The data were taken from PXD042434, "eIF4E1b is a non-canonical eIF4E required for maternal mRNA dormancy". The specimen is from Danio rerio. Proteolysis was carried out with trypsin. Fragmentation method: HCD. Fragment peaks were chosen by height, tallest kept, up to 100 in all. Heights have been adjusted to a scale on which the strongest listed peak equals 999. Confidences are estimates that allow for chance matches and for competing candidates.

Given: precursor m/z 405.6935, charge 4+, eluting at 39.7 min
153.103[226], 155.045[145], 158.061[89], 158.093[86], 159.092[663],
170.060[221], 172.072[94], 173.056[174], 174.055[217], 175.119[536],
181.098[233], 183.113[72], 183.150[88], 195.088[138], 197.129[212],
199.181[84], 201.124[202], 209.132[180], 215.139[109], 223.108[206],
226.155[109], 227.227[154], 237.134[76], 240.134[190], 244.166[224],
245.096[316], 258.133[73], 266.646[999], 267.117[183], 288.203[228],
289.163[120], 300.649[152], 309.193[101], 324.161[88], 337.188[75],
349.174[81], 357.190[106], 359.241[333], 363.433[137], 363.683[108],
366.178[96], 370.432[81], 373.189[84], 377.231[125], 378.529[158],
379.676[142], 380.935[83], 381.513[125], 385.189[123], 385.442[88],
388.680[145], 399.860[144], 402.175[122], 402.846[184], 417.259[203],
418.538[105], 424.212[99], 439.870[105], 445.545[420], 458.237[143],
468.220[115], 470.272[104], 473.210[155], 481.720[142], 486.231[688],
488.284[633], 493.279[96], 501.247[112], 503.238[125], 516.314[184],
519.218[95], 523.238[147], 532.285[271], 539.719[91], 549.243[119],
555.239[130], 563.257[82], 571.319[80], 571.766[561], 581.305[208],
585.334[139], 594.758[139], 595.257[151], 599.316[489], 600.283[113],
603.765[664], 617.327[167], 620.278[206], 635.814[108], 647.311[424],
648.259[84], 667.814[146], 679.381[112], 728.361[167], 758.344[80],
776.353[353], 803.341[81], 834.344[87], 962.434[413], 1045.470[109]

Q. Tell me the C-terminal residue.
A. It is lysine (K).

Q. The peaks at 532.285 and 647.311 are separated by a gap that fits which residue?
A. Difference 115.026, in line with aspartate (D) (residue mass 115.027).

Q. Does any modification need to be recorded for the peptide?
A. Yes, list oxidation on M6.

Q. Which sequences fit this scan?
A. DGIKPM(ox)WEDDRNK - very strong, 99%

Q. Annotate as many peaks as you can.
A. 266.646 -> y4^2, 603.765 -> y9^2, 159.092 -> imm. W, 571.766 -> y9-CH4SO^2, 647.311 -> y5, 445.545 -> y10^3, 962.434 -> y7, 776.353 -> y6, 532.285 -> y4, 417.259 -> y3, 402.846 -> y9^3, 209.132 -> y3^2, 173.056 -> b2, 473.210 -> y7-NH3^2, 595.257 -> y9-NH3^2, 523.238 -> y8-CH4SO^2, 667.814 -> y10^2, 388.680 -> y6^2, 155.045 -> b2-H2O, 379.676 -> y6-H2O^2, 481.720 -> y7^2, 594.758 -> y9-H2O^2, 555.239 -> y8^2, 1045.470 -> y8-CH4SO, 635.814 -> y10-CH4SO^2, 493.279 -> b5-H2O, 324.161 -> y5^2, 373.189 -> internal-KPM(ox), 758.344 -> y6-H2O, 258.133 -> y4-NH3^2

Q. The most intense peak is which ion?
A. That's y4^2 at m/z 266.646, in other words the last 4 residues (DRNK), charge 2+.

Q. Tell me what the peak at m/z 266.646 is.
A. The ion y4^2 gives the peak at m/z 266.646; it corresponds to the last 4 residues (DRNK), charge 2+.

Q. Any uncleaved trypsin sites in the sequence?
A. Missed after R11; count 1.